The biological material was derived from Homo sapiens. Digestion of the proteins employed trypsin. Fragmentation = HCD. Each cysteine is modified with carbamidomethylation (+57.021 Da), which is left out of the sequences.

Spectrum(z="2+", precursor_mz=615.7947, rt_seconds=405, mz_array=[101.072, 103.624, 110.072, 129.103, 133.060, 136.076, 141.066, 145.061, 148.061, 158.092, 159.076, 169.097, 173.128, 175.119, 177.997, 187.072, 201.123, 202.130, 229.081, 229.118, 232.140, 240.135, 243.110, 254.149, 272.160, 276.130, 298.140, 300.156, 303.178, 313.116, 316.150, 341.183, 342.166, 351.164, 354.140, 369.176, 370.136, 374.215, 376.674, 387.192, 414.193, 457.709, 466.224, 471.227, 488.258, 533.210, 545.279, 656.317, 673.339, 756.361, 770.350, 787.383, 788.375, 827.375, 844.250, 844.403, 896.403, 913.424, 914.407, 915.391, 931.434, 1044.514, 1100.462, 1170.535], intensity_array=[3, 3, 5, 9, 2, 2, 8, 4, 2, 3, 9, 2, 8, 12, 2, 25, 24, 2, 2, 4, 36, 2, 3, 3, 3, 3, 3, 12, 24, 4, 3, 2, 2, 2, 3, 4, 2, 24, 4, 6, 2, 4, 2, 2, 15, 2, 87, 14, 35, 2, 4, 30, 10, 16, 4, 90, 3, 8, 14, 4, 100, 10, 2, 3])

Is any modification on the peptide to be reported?
No modifications to list.

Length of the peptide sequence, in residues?
13 residues long.

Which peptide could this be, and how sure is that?
ADLSGNQGNAAGR
Certainty: confident, 99%

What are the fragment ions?
y1 (175.12), y2 (232.14), y3 (303.18), y4 (374.22), y5 (488.26), y6 (545.28), y7 (673.34), y8 (787.38), y9 (844.40), y10 (931.43), y10^2+ (466.22), y11 (1044.51), b2 (187.07), b3 (300.16), b4 (387.19), y1-NH3 (158.09), y5-NH3 (471.23), y7-NH3 (656.32), y8-NH3 (770.35), y9-NH3 (827.38), y9-NH3^2+ (414.19), y10-H2O (913.42), y10-NH3 (914.41), y10-NH3^2+ (457.71), b4-H2O (369.18), a2 (159.08), a3 (272.16), int. SG (145.06), int. LS-CO (173.13), int. LS (201.12), int. DL (229.12), int. NQ (243.11), int. DLS-H2O (298.14), int. DLS (316.15), imm(Q) (101.07)

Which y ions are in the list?
y1, y2, y3, y4, y5, y6, y7, y8, y9, y10 and y11.

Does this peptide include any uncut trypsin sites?
Count: 0.

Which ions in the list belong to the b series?
b2, b3 and b4.

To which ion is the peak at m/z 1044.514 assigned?
The peak at m/z 1044.514 is y11: the last 11 residues (LSGNQGNAAGR), charge 1+.